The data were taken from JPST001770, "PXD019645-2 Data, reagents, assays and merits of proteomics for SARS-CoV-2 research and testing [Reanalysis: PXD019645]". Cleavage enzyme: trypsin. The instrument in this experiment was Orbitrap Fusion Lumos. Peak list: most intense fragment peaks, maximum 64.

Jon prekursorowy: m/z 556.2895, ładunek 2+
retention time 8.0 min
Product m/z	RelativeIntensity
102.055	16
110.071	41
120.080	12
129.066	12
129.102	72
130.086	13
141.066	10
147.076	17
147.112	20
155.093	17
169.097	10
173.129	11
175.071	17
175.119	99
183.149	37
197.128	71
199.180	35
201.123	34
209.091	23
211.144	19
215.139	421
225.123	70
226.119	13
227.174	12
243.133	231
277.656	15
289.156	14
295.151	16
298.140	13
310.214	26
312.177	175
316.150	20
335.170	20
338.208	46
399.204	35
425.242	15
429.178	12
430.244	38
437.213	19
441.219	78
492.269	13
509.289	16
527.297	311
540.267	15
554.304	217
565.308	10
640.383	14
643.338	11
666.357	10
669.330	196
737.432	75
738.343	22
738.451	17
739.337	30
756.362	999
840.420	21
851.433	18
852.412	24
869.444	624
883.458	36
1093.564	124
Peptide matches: {"ELISDLEHR": "high, 99%"}
Molecular formula: C47H78N14O17
Mass error: -2.2 ppm
Matched intensity: 75%
Bonds covered: 7 of 8
Neutral mass: 1110.564 Da
Fragment matches: 175.119 y1, 312.177 y2, 441.219 y3, 554.304 y4, 277.656 y4^2+, 669.330 y5, 335.170 y5^2+, 756.362 y6, 869.444 y7, 243.133 b2, 295.151 y2-NH3, 739.337 y6-NH3, 851.433 y7-H2O, 852.412 y7-NH3, 225.123 b2-H2O, 338.208 b3-H2O, 425.242 b4-H2O, 540.267 b5-H2O, 102.055 a1, 215.139 a2, 173.129 internal-IS-CO, 199.180 internal-LI-CO, 201.123 internal-IS, 227.174 internal-LI, 298.140 internal-ISD-H2O, 316.150 internal-ISD, 110.071 imm H